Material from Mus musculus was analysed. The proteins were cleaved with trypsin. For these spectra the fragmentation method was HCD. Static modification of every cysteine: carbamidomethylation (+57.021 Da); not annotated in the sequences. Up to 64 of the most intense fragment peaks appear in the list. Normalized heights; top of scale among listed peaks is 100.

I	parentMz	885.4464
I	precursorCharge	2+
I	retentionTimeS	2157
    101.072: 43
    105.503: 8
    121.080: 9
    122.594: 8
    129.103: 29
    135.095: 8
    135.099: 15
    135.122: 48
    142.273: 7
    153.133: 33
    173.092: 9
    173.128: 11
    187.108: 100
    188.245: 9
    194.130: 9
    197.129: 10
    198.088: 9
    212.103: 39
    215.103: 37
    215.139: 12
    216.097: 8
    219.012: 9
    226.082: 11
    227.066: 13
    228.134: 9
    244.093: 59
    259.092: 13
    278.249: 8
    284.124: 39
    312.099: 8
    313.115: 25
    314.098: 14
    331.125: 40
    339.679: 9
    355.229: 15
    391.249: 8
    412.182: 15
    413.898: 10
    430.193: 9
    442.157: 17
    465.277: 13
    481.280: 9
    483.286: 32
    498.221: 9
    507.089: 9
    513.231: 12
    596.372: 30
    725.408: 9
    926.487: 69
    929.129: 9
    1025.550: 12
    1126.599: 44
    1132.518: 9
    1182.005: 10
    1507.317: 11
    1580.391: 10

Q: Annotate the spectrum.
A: 153.133 = y1 +K[Label:13C(6)], 355.229 = y3 +TT, 483.286 = y4 +Q, 596.372 = y5 +I, 725.408 = y6 +E, 926.487 = y8 +SN, 1025.550 = y9 +V, 1126.599 = y10 +T, 215.103 = b2 +DV, 135.122 = y1-H2O, 465.277 = y4-H2O, 187.108 = a2, 313.115 = int(QDS-H2O), 331.125 = int(QDS), 430.193 = int(VQDS), 101.072 = imm Q

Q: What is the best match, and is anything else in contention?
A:
* DVQDSVTVSNEIQTTK[Label:13C(6)] [strong]

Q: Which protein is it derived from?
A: F-actin-capping protein subunit alpha (Capza1, Q3UJV2), residues 211 to 226.